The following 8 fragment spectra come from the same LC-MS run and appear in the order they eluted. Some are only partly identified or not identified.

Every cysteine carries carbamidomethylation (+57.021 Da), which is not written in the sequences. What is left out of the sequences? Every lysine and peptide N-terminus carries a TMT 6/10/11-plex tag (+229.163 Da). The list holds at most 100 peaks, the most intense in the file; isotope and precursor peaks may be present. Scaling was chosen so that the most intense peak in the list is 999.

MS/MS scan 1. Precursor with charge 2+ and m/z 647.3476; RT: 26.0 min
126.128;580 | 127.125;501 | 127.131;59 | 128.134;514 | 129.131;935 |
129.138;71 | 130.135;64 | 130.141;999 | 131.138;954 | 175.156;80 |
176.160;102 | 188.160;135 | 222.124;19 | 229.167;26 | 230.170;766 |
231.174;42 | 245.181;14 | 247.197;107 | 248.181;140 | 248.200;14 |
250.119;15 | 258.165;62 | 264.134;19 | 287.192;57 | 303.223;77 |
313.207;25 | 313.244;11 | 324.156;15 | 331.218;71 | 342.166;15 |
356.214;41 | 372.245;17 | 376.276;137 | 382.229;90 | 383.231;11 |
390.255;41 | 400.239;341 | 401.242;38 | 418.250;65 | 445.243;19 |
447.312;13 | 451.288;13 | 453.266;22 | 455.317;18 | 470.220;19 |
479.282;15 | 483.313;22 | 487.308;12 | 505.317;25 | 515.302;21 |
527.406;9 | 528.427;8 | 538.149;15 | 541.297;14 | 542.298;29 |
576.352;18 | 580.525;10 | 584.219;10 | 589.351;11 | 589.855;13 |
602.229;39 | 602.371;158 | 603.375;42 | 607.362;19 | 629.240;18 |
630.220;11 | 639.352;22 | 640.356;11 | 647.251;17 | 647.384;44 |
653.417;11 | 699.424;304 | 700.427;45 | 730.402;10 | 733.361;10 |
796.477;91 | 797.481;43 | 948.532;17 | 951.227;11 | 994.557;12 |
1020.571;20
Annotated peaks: 130.14 -> reporter ion; 131.14 -> reporter ion; 129.13 -> reporter ion; 230.17 -> whole tag; 126.13 -> reporter ion; 128.13 -> reporter ion; 127.13 -> reporter ion; 400.24 -> b2-H3PO4; 699.42 -> y4; 602.37 -> y3; 376.28 -> y1; 796.48 -> y5; 303.22 -> a1; 331.22 -> b1; 129.14 -> reporter ion; 130.14 -> reporter ion; 127.13 -> reporter ion; 700.43 -> y4 M+1; 797.48 -> y5 M+1; 603.38 -> y3 M+1; 231.17 -> whole tag M+1; 401.24 -> b2-H3PO4 M+1; 505.32 -> y2; 470.22 -> a2; 324.16 -> internal PPE; 487.31 -> y2-H2O
Candidate: TS[Phospho]PPPEK
ID confidence: firm
Monoisotopic mass: 1292.6783 Da; Explained intensity: 81%; Bonds covered: 6 of 6; Protein: Nuclear ubiquitous casein and cyclin-dependent kinase substrate 1 (NUCKS1, Q9H1E3)

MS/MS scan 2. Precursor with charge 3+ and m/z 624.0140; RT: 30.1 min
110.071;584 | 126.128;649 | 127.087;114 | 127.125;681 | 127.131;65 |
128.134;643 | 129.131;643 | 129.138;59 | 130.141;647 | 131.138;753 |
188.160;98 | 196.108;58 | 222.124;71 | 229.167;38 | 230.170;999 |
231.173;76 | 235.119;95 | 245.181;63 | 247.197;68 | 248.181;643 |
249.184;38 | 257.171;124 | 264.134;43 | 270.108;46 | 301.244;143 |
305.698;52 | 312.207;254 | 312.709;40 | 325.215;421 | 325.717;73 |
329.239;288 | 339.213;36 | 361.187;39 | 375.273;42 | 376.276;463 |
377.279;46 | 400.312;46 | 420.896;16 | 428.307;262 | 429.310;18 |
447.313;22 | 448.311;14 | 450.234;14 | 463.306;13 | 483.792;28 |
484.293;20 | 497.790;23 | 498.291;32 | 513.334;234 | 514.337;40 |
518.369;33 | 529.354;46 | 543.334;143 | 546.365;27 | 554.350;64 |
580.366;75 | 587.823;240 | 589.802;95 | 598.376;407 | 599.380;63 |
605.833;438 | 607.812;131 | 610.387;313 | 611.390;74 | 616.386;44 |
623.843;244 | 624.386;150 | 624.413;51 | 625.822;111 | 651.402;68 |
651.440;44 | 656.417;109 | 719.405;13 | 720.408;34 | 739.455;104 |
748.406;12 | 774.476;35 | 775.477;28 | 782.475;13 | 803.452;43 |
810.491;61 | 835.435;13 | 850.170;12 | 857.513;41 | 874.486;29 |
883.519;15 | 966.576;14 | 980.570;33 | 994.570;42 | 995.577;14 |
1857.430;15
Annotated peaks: 230.17 -> whole tag; 131.14 -> reporter ion; 127.13 -> reporter ion; 126.13 -> reporter ion; 130.14 -> reporter ion; 128.13 -> reporter ion; 129.13 -> reporter ion; 110.07 -> Imm-H; 376.28 -> y1; 598.38 -> b4-H3PO4; 610.39 -> y3; 329.24 -> b1; 428.31 -> b2; 513.33 -> y2; 301.24 -> a1; 257.17 -> y2^2+; 231.17 -> whole tag M+1; 611.39 -> y3 M+1; 127.13 -> reporter ion; 599.38 -> b4-H3PO4 M+1; 129.14 -> reporter ion; 305.70 -> y3^2+; 400.31 -> a2; 377.28 -> y1 M+1; 529.35 -> b3; 514.34 -> y2 M+1; 980.57 -> y7; 429.31 -> b2 M+1; 883.52 -> y6; 782.48 -> y5
Candidate: VVTS[Phospho]PPPTTAPHK
ID confidence: good
Monoisotopic mass: 1869.0167 Da; Explained intensity: 63%; Bonds covered: 9 of 12; Protein: Alpha-adducin (ADD1, P35611)

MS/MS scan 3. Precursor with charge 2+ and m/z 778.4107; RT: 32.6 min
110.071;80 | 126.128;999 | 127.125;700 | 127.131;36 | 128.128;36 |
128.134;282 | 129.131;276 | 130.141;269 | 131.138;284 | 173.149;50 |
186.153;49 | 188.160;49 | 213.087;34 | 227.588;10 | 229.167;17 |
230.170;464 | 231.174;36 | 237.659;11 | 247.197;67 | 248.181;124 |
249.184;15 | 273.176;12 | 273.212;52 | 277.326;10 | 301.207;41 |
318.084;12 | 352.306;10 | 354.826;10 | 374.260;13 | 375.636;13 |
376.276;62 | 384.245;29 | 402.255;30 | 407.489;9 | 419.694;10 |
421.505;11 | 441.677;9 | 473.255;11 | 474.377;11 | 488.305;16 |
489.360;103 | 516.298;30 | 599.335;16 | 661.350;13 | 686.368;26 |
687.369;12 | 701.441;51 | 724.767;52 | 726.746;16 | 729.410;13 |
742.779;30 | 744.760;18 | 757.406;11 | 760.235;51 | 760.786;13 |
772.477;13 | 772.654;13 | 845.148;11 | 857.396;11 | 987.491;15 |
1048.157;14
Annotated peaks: 126.13 -> reporter ion; 127.13 -> reporter ion; 230.17 -> whole tag; 131.14 -> reporter ion; 128.13 -> reporter ion; 129.13 -> reporter ion; 130.14 -> reporter ion; 489.36 -> y2; 376.28 -> y1; 273.21 -> a1; 701.44 -> y4; 301.21 -> b1; 231.17 -> whole tag M+1; 127.13 -> reporter ion; 128.13 -> reporter ion; 516.30 -> b3; 402.26 -> b2; 384.25 -> b2-H2O; 686.37 -> b5-H3PO4; 599.34 -> b4-H2O; 488.31 -> a3; 772.48 -> y5; 374.26 -> a2; 687.37 -> b5-H3PO4 M+1; 757.41 -> b6-H3PO4
Candidate: ATNTS[Phospho]APDLK
ID confidence: tentative
Competing matches: ATNT[Phospho]SAPDLK (tentative)
The fragments leave the site open.
Protein: Microtubule-associated protein 4 (MAP4, P27816)

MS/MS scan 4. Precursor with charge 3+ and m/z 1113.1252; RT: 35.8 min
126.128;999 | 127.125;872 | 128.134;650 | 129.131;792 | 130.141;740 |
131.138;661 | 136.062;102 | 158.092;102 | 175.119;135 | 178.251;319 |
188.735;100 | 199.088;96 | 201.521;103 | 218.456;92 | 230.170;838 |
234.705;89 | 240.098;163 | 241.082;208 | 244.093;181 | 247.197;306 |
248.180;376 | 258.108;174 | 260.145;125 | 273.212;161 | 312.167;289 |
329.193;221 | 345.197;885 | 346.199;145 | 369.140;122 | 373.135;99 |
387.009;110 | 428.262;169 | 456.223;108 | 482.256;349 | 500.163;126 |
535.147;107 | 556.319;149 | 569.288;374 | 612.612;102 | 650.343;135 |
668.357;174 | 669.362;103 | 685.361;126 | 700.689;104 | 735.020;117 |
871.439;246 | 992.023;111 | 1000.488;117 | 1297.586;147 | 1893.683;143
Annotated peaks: 126.13 -> reporter ion; 345.20 -> b1; 127.13 -> reporter ion; 230.17 -> whole tag; 129.13 -> reporter ion; 130.14 -> reporter ion; 131.14 -> reporter ion; 128.13 -> reporter ion; 482.26 -> b2; 312.17 -> y3-NH3; 871.44 -> y7; 329.19 -> y3; 244.09 -> internal GEG; 428.26 -> y4; 556.32 -> y5; 346.20 -> b1 M+1; 175.12 -> y1; 650.34 -> b4-H3PO4; 685.36 -> y6; 1000.49 -> y8; 158.09 -> y1-NH3; 373.14 -> internal NEE
Candidate: N[Deamidated]HS[Phospho]VNEEEQEEQGEGSEDEWEQVGPR
ID confidence: good
Monoisotopic mass: 3336.3531 Da; Explained intensity: 67%; Bonds covered: 9 of 25; Protein: Ubiquitin carboxyl-terminal hydrolase 10 (USP10, Q14694)

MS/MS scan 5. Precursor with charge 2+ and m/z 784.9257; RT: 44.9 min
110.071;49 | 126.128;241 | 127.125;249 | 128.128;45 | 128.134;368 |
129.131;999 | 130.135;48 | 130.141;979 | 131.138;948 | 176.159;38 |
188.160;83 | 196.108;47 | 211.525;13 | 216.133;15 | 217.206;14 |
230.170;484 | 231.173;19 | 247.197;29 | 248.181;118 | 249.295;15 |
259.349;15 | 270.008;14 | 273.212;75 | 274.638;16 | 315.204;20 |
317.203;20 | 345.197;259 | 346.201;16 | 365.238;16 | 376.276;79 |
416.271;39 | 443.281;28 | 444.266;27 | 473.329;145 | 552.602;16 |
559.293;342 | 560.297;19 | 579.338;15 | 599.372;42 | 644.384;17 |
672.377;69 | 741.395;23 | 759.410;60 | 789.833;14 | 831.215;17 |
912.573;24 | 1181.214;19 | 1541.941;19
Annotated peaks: 129.13 -> reporter ion; 130.14 -> reporter ion; 131.14 -> reporter ion; 230.17 -> whole tag; 128.13 -> reporter ion; 559.29 -> b3; 345.20 -> b1; 127.13 -> reporter ion; 126.13 -> reporter ion; 473.33 -> y2; 376.28 -> y1; 672.38 -> b4; 759.41 -> b5; 130.14 -> reporter ion; 128.13 -> reporter ion; 599.37 -> y4-H3PO4; 416.27 -> a2; 444.27 -> b2; 912.57 -> y7-H3PO4; 741.40 -> b5-H2O; 317.20 -> a1; 560.30 -> b3 M+1; 231.17 -> whole tag M+1; 644.38 -> a4; 346.20 -> b1 M+1
Candidate: DVDLSLGS[Phospho]PK
ID confidence: firm
Monoisotopic mass: 1567.8264 Da; Explained intensity: 89%; Bonds covered: 7 of 9; Protein: Neuroblast differentiation-associated protein AHNAK (AHNAK, Q09666)

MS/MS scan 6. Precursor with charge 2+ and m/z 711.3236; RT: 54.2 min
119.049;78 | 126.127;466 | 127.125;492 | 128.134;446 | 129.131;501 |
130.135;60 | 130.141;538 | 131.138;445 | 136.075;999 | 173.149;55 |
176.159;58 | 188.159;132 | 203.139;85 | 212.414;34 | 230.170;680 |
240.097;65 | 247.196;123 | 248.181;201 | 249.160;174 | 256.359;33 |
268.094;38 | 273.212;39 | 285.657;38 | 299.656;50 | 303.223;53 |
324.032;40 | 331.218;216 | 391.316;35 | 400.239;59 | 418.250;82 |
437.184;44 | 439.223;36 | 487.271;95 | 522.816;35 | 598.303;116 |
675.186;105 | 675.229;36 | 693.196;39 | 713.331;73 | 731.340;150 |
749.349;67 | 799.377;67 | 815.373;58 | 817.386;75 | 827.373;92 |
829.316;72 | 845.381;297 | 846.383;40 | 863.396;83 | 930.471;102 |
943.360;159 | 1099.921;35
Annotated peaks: 136.08 -> Imm-Y; 230.17 -> whole tag; 130.14 -> reporter ion; 129.13 -> reporter ion; 127.13 -> reporter ion; 126.13 -> reporter ion; 128.13 -> reporter ion; 131.14 -> reporter ion; 845.38 -> b6-H3PO4; 331.22 -> b1; 943.36 -> b6; 731.34 -> b5-H3PO4; 487.27 -> b3-H3PO4; 203.14 -> y2; 418.25 -> b2; 829.32 -> b5; 130.14 -> reporter ion; 400.24 -> b2-H2O; 303.22 -> a1; 846.38 -> b6-H3PO4 M+1
Candidate: TSS[Phospho]EDNLYLA
ID confidence: good
Competing matches: TS[Phospho]SEDNLYLA (speculative)
The fragments leave the site open.
Monoisotopic mass: 1420.6326 Da; Explained intensity: 72%; Bonds covered: 5 of 9; Protein: Isoform 4 of Plectin (PLEC, Q15149-4)

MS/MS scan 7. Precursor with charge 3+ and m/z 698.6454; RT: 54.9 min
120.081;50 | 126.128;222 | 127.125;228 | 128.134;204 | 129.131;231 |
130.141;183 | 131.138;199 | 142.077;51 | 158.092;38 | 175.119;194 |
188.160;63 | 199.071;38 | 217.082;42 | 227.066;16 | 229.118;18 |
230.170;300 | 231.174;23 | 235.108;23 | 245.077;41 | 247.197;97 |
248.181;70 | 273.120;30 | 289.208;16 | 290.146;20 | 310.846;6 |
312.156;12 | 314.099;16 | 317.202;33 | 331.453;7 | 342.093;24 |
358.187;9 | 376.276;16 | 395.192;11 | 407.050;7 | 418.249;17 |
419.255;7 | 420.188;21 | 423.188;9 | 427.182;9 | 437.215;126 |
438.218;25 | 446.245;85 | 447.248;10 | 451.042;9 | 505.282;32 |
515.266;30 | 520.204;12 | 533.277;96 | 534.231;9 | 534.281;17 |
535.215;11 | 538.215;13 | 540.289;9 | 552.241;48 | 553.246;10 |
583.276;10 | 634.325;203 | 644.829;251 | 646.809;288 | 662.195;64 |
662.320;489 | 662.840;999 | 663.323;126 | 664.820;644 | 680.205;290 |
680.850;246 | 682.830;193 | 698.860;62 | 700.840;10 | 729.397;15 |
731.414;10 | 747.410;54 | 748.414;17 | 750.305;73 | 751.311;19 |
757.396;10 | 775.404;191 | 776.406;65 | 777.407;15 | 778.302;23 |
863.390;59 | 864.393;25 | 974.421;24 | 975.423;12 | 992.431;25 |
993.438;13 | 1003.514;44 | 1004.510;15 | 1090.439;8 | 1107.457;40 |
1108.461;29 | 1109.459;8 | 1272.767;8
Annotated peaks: 662.32 -> b4; 230.17 -> whole tag; 129.13 -> reporter ion; 127.13 -> reporter ion; 126.13 -> reporter ion; 128.13 -> reporter ion; 634.33 -> a4; 131.14 -> reporter ion; 175.12 -> y1; 775.40 -> b5; 130.14 -> reporter ion; 663.32 -> b4 M+1; 437.22 -> y3; 533.28 -> b3; 446.25 -> b2; 750.31 -> y6-H3PO4; 776.41 -> b5 M+1; 863.39 -> y7-H3PO4; 747.41 -> a5; 120.08 -> Imm-F; 552.24 -> y4; 1003.51 -> b7; 1107.46 -> y9-H3PO4; 158.09 -> y1-NH3; 317.20 -> b1; 505.28 -> a3; 273.12 -> y2-NH3; 515.27 -> b3-H2O; 1108.46 -> y9-H3PO4 M+1; 438.22 -> y3 M+1; 864.39 -> y7-H3PO4 M+1; 992.43 -> y8-H3PO4; 231.17 -> whole tag M+1; 420.19 -> y3-NH3; 290.15 -> y2; 751.31 -> y6-H3PO4 M+1; 748.41 -> a5 M+1; 418.25 -> a2; 534.28 -> b3 M+1; 289.21 -> a1; 777.41 -> b5 M+2; 1004.51 -> b7 M+1; 993.44 -> y8-H3PO4 M+1; 535.22 -> y4-NH3; 757.40 -> b5-H2O; 553.25 -> y4 M+1; 447.25 -> b2 M+1; 534.23 -> y4-H2O; 1109.46 -> y9-H3PO4 M+2; 419.26 -> a2 M+1
Candidate: SESELIDELS[Phospho]EDFDR with an M+1 precursor
ID confidence: firm
Monoisotopic mass: 2091.9088 Da; Explained intensity: 52%; Bonds covered: 10 of 14; Protein: Calpastatin (CAST, P20810)

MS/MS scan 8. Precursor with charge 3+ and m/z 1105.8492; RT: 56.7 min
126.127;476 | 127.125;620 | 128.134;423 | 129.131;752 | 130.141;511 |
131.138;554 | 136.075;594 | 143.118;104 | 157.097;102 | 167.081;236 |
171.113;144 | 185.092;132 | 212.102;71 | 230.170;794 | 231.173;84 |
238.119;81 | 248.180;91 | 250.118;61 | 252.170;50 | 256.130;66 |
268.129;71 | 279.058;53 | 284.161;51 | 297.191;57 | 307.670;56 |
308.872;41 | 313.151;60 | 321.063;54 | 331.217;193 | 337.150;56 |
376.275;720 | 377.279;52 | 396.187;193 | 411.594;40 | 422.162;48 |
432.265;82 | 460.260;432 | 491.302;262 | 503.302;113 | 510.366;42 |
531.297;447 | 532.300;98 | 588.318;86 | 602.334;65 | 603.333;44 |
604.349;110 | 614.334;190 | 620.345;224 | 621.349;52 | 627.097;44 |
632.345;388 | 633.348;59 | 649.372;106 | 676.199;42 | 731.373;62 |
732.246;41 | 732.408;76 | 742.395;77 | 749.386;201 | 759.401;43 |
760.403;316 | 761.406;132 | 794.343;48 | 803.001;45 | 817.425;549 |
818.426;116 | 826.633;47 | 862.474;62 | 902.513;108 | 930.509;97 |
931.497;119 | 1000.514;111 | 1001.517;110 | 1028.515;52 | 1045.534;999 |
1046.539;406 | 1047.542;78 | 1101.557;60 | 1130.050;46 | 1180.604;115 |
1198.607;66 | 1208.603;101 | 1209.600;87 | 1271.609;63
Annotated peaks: 1045.53 -> b8; 230.17 -> whole tag; 129.13 -> reporter ion; 376.28 -> y1; 127.13 -> reporter ion; 136.08 -> Imm-Y; 131.14 -> reporter ion; 817.43 -> b6; 130.14 -> reporter ion; 126.13 -> reporter ion; 531.30 -> b3; 460.26 -> b2; 128.13 -> reporter ion; 1046.54 -> b8 M+1; 632.35 -> b4; 760.40 -> b5; 491.30 -> y2; 167.08 -> internal PS-H2O; 620.35 -> y3; 749.39 -> y4; 331.22 -> b1; 614.33 -> b4-H2O; 171.11 -> internal GL; 185.09 -> internal PS; 761.41 -> b5 M+1; 931.50 -> y6-H3PO4; 818.43 -> b6 M+1; 1180.60 -> a9; 503.30 -> a3; 604.35 -> a4; 902.51 -> a7; 143.12 -> internal GL-CO; 157.10 -> internal PS-CO; 1208.60 -> b9; 532.30 -> b3 M+1; 930.51 -> b7; 1209.60 -> b9 M+1; 231.17 -> whole tag M+1; 432.27 -> a2; 238.12 -> internal PSA-H2O; 1047.54 -> b8 M+2; 742.40 -> b5-H2O; 732.41 -> a5; 256.13 -> internal PSA; 602.33 -> y3-H2O; 731.37 -> y4-H2O; 862.47 -> y5; 313.15 -> internal PSAG; 633.35 -> b4 M+1; 1028.52 -> b8-NH3; 621.35 -> y3 M+1; 377.28 -> y1 M+1; 284.16 -> internal VPS; 603.33 -> y3-H2O M+1
Candidate: TEATQGLDYVPSAGTIS[Phospho]PTSS[Phospho]LEEDK with an M+1 precursor
ID confidence: speculative
Competing matches: TEATQGLDYVPSAGTISPTS[Phospho]S[Phospho]LEEDK with an M+1 precursor (speculative); TEATQGLDYVPS[Phospho]AGTISPTSS[Phospho]LEEDK with an M+1 precursor (speculative); TEATQGLDYVPS[Phospho]AGTIS[Phospho]PTSSLEEDK with an M+1 precursor (speculative)
The fragments leave the site open.

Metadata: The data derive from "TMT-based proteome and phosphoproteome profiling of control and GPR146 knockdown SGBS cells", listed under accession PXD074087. The sample is from Homo sapiens. Urea lysis, TCEP/chloroacetamide, Lys-C/trypsin digestion, HLB desalting; TiO2 phosphopeptide enrichment; TMT6plex labelling, pooling, high-pH RP fractionation; nLC1000 with 50 cm EasySpray C18, 70 min gradient, Orbitrap Fusion Lumos DDA positive mode, HCD. Sample details: strain: SGBS; material: preadipocyte cells; extract: TiO2-enriched phosphopeptides; multiplexed conditions: control and GPR146 knockdown, 3 replicates each. The enzyme used for digestion was trypsin. Spectra were recorded on Orbitrap Fusion Lumos using HCD fragmentation.